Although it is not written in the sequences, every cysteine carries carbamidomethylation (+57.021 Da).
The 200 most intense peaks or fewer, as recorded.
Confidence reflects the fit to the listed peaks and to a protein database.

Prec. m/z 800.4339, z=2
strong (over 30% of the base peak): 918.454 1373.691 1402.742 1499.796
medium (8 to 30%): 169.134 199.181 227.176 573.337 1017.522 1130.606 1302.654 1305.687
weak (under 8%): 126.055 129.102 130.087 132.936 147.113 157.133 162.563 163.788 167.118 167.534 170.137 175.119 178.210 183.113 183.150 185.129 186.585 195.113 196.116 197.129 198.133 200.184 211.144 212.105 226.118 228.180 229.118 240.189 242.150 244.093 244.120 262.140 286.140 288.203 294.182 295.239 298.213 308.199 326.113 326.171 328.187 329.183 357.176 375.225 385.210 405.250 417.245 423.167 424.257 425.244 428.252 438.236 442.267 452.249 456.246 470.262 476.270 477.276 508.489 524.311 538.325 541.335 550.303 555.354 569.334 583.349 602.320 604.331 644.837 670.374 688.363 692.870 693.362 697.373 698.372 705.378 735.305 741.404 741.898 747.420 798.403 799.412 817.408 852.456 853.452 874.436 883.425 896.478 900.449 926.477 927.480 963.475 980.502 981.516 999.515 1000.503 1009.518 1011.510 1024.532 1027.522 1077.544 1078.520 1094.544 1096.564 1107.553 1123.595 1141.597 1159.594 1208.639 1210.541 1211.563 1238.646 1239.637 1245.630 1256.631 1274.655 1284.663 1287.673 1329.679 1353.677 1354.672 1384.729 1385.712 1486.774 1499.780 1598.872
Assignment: ILAGDLVTEDGVELR
ID confidence: confident
Elemental formula: C69H118N18O25
Calculated mass: 1598.8516 Da
Bonds covered: 13 of 14
Measured neutral mass: 1598.853 Da
Order not shown by the fragments: G11-V12
Interpreted peaks:
* 157.133 = LA-CO internal
* 175.119 = y(1)
* 185.129 = LA internal
* 199.181 = a(2)
* 200.184 = a(2) isotope
* 227.176 = b(2)
* 228.180 = b(2) isotope
* 229.118 = DL internal
* 242.150 = LAG internal
* 244.093 = AGD internal
* 286.140 = GDL internal
* 288.203 = y(2)
* 298.213 = b(3)
* 328.187 = DLV internal
* 357.176 = LAGD internal
* 385.210 = GDLV internal
* 417.245 = y(3)
* 442.267 = a(5)
* 452.249 = b(5)-H2O
* 470.262 = b(5)
* 555.354 = a(6)
* 573.337 = y(5)
* 583.349 = b(6)
* 688.363 = y(6)
* 817.408 = y(7)
* 900.449 = y(8)-H2O
* 918.454 = y(8)
* 999.515 = y(9)-H2O
* 1000.503 = y(9)-NH3
* 1009.518 = b(10)-H2O
* 1017.522 = y(9)
* 1027.522 = b(10)
* 1130.606 = y(10)
* 1245.630 = y(11)
* 1302.654 = y(12)
* 1373.691 = y(13)
* 1486.774 = y(14)

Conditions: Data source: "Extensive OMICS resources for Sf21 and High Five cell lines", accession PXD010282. Species in the dataset: Spodoptera frugiperda and Trichoplusia ni. Conditions of this sample: strain: High Five; material: cells; extract: tryptic peptides, high pH reversed-phase prefractionated; method: MaxQuant Andromeda peak list, HCD FTMS. The enzyme used for digestion was trypsin. The software merged each recognised isotope cluster into one peak at charge 1.